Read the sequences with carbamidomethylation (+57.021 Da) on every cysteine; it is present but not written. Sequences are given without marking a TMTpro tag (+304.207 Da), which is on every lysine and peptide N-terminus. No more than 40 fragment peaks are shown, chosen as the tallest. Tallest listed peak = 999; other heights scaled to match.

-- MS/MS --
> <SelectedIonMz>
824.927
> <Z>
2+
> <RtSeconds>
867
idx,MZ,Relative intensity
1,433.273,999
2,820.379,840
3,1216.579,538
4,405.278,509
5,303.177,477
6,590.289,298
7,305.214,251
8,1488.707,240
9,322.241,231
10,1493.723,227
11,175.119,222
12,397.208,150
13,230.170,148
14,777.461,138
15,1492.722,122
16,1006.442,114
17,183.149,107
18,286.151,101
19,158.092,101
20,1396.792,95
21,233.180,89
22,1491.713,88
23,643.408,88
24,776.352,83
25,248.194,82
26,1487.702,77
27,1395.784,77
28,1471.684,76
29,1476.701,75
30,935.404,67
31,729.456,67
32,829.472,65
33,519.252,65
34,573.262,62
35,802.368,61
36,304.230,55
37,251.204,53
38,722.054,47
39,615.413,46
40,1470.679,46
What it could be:
* QPIADTEASEQR | 99%
Modified residues: only the fixed ones | Formula: C62[13C]7H114N18[15N]2O26 | Monoisotopic mass: 1647.8389 Da | Matched intensity: 69% | Protein: Nucleoporin NUP188 (Nup188, F1LRC6) | Order taken from the database: P2-I3, T6-E7, S9-E10
Peak assignments:
y1-NH3	158.092
y1	175.119
y2-NH3	286.151
y2	303.177
tag ion	305.214
PIAD internal	397.208
a1	405.278
b1	433.273
y4	519.252
y5-NH3	573.262
y5	590.289
a3	615.413
b3	643.408
y7-H2O	802.368
y7	820.379
b5	829.472
y8	935.404
y9	1006.442
y11	1216.579

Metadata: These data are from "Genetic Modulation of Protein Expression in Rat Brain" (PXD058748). The sample material stems from Rattus norvegicus. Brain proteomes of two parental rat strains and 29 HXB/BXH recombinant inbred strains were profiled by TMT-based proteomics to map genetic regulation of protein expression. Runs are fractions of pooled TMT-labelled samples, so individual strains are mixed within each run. The proteins underwent trypsin digestion. Run on Orbitrap Fusion, fragmented with HCD.